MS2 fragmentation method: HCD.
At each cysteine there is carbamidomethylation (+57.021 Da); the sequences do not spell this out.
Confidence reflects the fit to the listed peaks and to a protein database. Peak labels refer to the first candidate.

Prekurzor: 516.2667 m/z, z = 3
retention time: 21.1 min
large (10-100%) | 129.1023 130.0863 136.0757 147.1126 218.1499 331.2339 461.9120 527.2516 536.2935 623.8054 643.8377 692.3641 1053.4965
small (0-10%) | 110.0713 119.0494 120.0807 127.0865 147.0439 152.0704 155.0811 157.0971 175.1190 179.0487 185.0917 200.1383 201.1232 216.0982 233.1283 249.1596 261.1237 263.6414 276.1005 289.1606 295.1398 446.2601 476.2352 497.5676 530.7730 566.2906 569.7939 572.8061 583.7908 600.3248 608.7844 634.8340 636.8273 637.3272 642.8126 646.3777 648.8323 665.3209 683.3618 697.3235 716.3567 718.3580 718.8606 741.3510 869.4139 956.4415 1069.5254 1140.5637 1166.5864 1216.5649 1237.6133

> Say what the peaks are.
ion	m/z
y(1) +K	147.1126
y(2) +A	218.1499
y(3) +L	331.2339
y(4) +D	446.2601
y(6) +TV	646.3777
y(10)^2+	536.2935
y(11)^2+ +Q	600.3248
y(12)^2+ +S	643.8377
y(13)^2+ +P	692.3641
y(13)^3+	461.9120
b(2) +YP	261.1237
b(11)	1216.5649
b(11)^2+	608.7844
b(12)^2+ +L	665.3209
y(1)-18	129.1023
y(1)-17	130.0863
y(2)-18	200.1383
y(2)-17	201.1232
y(12)-18^2+	634.8340
y(13)-18^2+	683.3618
a(2)	233.1283
internal PS-28	157.0971
internal PS	185.0917
internal SQ	216.0982
imm Y	136.0757

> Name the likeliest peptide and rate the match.
YPSQPRGDTVDLAK
How sure: 99%